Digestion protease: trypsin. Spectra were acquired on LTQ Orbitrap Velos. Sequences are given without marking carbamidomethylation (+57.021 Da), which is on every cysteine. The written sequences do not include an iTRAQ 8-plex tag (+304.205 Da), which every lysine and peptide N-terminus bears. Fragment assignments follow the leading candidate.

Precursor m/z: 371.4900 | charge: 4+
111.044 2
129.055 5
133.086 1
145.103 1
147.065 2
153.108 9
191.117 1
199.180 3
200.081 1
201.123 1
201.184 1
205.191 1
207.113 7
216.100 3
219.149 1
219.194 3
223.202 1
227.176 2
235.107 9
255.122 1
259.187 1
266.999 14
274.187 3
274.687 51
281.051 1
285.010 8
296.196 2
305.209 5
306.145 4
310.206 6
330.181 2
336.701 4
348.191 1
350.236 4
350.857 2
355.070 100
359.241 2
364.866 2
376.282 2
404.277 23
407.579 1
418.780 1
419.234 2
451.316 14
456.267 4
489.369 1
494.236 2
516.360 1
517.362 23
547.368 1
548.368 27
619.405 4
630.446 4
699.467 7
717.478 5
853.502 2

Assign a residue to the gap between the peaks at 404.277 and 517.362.
Spacing 113.085 -> leucine or isoleucine (L/I), residue mass 113.084.

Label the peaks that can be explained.
y(1) = 451.32; y(2) = 548.37; y(2)^2+ = 274.69; y(3) = 619.41; y(3)^2+ = 310.21; y(5) = 853.50; b(1) = 404.28; b(2) = 517.36; b(3) = 630.45; b(4) = 717.48; b(4)-18 = 699.47; a(1) = 376.28; a(2) = 489.37; internal-LI-28 = 199.18; internal-IS = 201.12; internal-SF-28 = 207.11; internal-LI = 227.18; internal-SF = 235.11; internal-SFA = 306.15; internal-ISF-18 = 330.18; internal-ISF = 348.19; intact tag = 305.21

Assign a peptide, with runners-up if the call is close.
VLISFAPK
Probability correct: 99%
Alternative assignments: none close